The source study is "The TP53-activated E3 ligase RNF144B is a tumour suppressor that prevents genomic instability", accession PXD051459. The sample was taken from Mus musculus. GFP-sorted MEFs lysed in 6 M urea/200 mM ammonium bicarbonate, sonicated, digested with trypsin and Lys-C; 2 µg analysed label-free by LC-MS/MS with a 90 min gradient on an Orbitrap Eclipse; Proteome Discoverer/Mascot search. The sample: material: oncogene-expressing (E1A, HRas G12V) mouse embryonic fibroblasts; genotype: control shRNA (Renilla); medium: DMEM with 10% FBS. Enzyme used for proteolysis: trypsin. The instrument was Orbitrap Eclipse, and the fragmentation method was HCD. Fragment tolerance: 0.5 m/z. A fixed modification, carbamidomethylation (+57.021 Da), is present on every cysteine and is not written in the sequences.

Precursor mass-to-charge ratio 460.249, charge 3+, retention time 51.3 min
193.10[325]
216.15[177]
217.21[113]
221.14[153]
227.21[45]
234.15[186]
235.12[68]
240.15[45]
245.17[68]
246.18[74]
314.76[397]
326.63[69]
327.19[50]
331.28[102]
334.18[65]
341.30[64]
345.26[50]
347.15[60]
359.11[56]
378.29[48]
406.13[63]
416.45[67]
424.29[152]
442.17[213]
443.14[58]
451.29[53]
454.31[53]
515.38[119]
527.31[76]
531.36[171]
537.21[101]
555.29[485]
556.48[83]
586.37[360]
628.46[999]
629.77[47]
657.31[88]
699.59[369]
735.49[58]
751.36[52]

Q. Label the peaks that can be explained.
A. 331.28 [y3+ +GVR], 531.36 [y5+ +AE], 628.46 [y6+ +P], 314.76 [y6++], 240.15 [b3+ +PAA], 327.19 [b4+ +S], 442.17 [b5+ +D], 555.29 [b6+ +L], 751.36 [b8+ +PV], 424.29 [b5-H2O+], 451.29 [b10-H2O++], 443.14 [b5+ M+1], 556.48 [b6+ M+1]

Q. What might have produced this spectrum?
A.
- PAASDLPVPAEGVR [near certain]

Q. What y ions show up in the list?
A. y3, y5 and y6.